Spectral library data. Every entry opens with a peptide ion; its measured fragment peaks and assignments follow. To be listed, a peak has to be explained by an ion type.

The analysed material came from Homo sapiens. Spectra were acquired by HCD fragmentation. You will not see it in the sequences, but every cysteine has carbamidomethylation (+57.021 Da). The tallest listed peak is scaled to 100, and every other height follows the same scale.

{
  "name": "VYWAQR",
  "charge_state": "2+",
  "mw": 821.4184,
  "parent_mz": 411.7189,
  "peaks": [[136.077, 85, "imm(Y)"], [158.093, 2, "y1-NH3"], [159.093, 13, "imm(W)"], [175.120, 20, "y1"], [200.104, 1, "AQ internal"], [235.146, 65, "a2"], [263.141, 7, "b2"], [286.153, 4, "y2-NH3"], [303.180, 4, "y2"], [357.193, 2, "y3-NH3"], [374.218, 24, "y3"], [543.271, 10, "y4-NH3"], [560.298, 100, "y4"], [723.362, 13, "y5"]]
}
ID confidence: 0.99

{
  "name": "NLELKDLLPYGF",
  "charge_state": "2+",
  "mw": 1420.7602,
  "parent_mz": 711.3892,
  "peaks": [[120.081, 17, "imm(F)"], [136.076, 7, "imm(Y)"], [166.087, 13, "y1"], [183.149, 2, "LP-CO internal"], [200.140, 29, "a2"], [201.124, 3, "DL-CO internal"], [211.109, 6, "b2-NH3"], [211.144, 2, "LP internal"], [221.093, 4, "YG internal"], [223.109, 16, "y2"], [228.135, 28, "b2"], [229.118, 2, "DL internal"], [233.129, 46, "PY-CO internal"], [244.130, 3, "KD internal"], [261.124, 46, "PY internal"], [318.146, 21, "PYG internal"], [339.167, 2, "b3-H2O"], [340.152, 3, "b3-NH3"], [342.203, 3, "DLL internal"], [357.178, 18, "b3"], [357.215, 2, "LKD internal"], [374.207, 2, "LPY internal"], [386.172, 11, "y3"], [453.236, 2, "b4-NH3"], [465.213, 3, "y4-H2O"], [470.298, 13, "LKDL internal"], [483.226, 100, "y4"], [596.310, 16, "y5"], [598.356, 2, "b5"], [808.467, 2, "b7-H2O"], [826.469, 12, "b7"], [911.562, 4, "a8"], [921.548, 3, "b8-H2O"], [922.532, 5, "b8-NH3"], [939.554, 38, "b8"], [952.515, 6, "y8"], [1065.600, 6, "y9"], [1194.638, 7, "y10"], [1199.680, 3, "b10"]]
}
ID confidence: 0.99

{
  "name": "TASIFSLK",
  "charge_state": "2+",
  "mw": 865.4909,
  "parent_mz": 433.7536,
  "peaks": [[120.082, 9, "imm(F)"], [129.103, 8, "y1-H2O"], [130.087, 5, "y1-NH3"], [145.098, 100, "a2"], [147.113, 14, "y1"], [173.093, 44, "b2"], [173.129, 14, "SI-CO internal"], [201.125, 12, "SI internal"], [207.114, 5, "FS-CO internal"], [235.108, 5, "FS internal"], [242.114, 7, "b3-H2O"], [242.186, 1, "y2-H2O"], [260.124, 4, "b3"], [260.198, 13, "y2"], [261.159, 1, "IF internal"], [330.183, 6, "SIF-H2O internal"], [347.230, 20, "y3"], [348.195, 10, "SIF internal"], [355.200, 3, "b4-H2O"], [383.228, 3, "y7++"], [424.745, 3, "parent-H2O++"], [476.287, 4, "y4-H2O"], [494.300, 42, "y4"], [607.385, 13, "y5"], [676.407, 5, "y6-H2O"], [694.416, 98, "y6"], [747.443, 4, "y7-H2O"], [765.452, 20, "y7"]]
}
ID confidence: 0.99

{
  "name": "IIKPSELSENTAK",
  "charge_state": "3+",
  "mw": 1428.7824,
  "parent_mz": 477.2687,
  "peaks": [[129.103, 100, "y1-H2O"], [130.087, 15, "y1-NH3"], [147.113, 22, "y1"], [199.181, 24, "a2"], [218.149, 5, "y2"], [227.176, 5, "b2"], [296.125, 4, "PSE-H2O internal"], [314.136, 9, "PSE internal"], [319.198, 6, "y3"], [427.219, 6, "PSEL internal"], [433.241, 11, "y4"], [442.230, 9, "KPSE internal"], [538.267, 6, "y10++"], [562.279, 9, "y5"], [602.311, 8, "y11++"], [649.315, 27, "y6"], [668.402, 7, "b6"], [762.401, 6, "y7"], [891.435, 4, "y8"], [978.475, 6, "y9"], [1057.516, 4, "y10-H2O"], [1075.529, 20, "y10"]]
}
ID confidence: 0.99